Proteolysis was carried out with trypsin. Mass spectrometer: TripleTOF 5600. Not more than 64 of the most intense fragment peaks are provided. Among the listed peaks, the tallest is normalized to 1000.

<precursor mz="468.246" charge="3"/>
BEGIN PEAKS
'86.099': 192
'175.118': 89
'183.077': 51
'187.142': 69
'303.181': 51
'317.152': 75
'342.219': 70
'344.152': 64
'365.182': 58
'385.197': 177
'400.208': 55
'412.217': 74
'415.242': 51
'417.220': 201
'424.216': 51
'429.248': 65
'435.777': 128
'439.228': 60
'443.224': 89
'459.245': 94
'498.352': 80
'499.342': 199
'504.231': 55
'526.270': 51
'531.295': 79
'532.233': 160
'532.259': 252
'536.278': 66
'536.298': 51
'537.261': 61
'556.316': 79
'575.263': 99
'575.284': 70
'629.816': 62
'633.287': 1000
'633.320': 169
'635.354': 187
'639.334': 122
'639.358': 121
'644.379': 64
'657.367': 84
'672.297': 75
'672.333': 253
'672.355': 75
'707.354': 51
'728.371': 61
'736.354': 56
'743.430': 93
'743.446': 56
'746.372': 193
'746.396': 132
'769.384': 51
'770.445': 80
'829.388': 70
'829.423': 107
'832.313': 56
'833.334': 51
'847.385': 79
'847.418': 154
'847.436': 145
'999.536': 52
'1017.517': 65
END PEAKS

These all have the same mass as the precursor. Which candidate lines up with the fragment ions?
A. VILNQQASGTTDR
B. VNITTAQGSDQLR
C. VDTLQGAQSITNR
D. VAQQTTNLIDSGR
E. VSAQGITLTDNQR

Candidate E.

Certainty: very high
Fragment annotation:
  175.118 y_1
  303.181 y_2
  317.152 y_5^2+
  365.182 y_6-17^2+
  417.220 y_3
  424.216 y_7^2+
  443.224 b_5
  556.316 b_6
  633.287 y_5
  639.358 b_7-18
  657.367 b_7
  728.371 y_6-18
  746.372 y_6
  770.445 b_8
  829.423 y_7-18
  847.436 y_7
  999.536 y_9-18
  1017.517 y_9